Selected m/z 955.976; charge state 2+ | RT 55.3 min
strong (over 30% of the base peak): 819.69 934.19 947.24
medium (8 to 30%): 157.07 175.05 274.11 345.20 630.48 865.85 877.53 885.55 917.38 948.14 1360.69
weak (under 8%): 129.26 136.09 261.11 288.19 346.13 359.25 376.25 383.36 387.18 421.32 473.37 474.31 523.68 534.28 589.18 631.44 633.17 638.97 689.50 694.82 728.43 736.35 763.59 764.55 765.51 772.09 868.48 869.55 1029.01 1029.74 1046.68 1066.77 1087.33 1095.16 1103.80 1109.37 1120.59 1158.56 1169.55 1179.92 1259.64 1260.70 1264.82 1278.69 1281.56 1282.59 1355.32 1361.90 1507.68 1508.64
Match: TGDIFTTETSIDREGLR
Probability correct: 99%
Alternative assignments: none found
Modified residues: none
Elemental formula: C80H131N23O31
Calculated mass: 1909.9381 Da
Bonds covered: 12 of 16
Protein's organism: Mus musculus
Observed mass: 1909.937 Da
Order taken from the database: T1-D3, S10-D12
Fragment annotation: y1-H2O at 157.07, y1 at 175.05, b3 at 274.11, y2 at 288.19, y3 at 345.20, a4 at 359.25, b4 at 387.18, y8++ at 473.37, y4 at 474.31, b5 at 534.28, y5 at 630.48, y5 M+1 at 631.44, y11++ at 638.97, y12++ at 689.50, y6-NH3 at 728.43, b7 at 736.35, y14++ at 819.69, parent-H2O++ at 947.24, y9 at 1046.68, y10-NH3 at 1158.56, y11-NH3 at 1259.64, y11-NH3 M+1 at 1260.70, b12 at 1281.56, y12-NH3 at 1360.69, y13-NH3 at 1507.68, y13-NH3 M+1 at 1508.64

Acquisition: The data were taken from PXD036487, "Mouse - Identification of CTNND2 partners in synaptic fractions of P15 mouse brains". Sample organism: Mus musculus. Sample details: strain: Swiss; material: brain synaptic membrane fraction; time: postnatal day 15. Digestion protease: trypsin. Spectra were recorded on Orbitrap Fusion using HCD fragmentation. MS2 resolution: low (0.5 m/z tolerance).